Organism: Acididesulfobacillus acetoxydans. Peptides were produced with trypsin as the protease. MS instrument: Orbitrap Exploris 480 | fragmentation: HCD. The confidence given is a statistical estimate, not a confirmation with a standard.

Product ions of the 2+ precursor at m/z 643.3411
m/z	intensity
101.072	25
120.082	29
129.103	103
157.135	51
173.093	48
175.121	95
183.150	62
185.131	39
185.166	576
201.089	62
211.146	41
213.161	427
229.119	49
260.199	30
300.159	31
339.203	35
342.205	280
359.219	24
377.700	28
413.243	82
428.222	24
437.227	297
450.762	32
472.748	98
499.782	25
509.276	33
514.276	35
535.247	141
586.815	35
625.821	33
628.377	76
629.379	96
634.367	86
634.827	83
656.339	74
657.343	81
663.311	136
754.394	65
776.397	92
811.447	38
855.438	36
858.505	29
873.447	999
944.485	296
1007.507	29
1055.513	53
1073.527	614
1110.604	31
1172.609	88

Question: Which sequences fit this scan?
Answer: {"IVEAPLQGRSDT": "highly likely"}

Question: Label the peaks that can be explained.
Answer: immonium Q at 101.07, EA-CO internal at 173.09, PL-CO internal at 183.15, a2 at 185.17, EA internal at 201.09, PL internal at 211.15, b2 at 213.16, VE internal at 229.12, VEA internal at 300.16, PLQ internal at 339.20, b3 at 342.21, b4 at 413.24, y8-H2O^2+ at 428.22, y8^2+ at 437.23, y9^2+ at 472.75, y5 at 535.25, prec-NH3^2+ at 634.83, y6 at 663.31, y7 at 776.40, y8-H2O at 855.44, y8 at 873.45, y9 at 944.49, y10-H2O at 1055.51, y10 at 1073.53, y11 at 1172.61